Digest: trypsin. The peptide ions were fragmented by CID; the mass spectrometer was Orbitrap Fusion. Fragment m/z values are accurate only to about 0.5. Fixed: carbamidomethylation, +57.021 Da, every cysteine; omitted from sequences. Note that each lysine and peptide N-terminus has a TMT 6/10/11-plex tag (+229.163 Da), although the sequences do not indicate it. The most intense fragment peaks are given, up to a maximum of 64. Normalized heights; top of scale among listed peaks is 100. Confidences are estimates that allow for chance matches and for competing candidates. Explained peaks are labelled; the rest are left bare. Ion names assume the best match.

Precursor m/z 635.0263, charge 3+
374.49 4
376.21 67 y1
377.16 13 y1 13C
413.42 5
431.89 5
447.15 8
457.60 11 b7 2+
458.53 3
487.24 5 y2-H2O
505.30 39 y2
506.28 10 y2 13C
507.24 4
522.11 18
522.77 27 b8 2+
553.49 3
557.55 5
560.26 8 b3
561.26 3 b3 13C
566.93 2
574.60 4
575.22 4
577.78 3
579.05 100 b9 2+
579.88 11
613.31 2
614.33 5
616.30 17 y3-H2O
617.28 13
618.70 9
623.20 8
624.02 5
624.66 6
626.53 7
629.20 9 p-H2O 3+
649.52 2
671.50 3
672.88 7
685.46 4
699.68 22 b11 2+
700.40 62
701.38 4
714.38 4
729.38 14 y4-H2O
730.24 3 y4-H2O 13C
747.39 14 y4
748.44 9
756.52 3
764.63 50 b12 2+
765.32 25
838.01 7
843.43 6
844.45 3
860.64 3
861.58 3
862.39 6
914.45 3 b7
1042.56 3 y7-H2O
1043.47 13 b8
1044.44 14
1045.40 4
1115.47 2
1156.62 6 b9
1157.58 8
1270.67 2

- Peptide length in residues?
  A total of 13 residues.

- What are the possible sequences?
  {"GLCPSVAEIIEEK": 0.99}

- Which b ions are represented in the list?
  b3, b7, b8, b9, b11 and b12.

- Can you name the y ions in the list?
  y1, y2 and y4.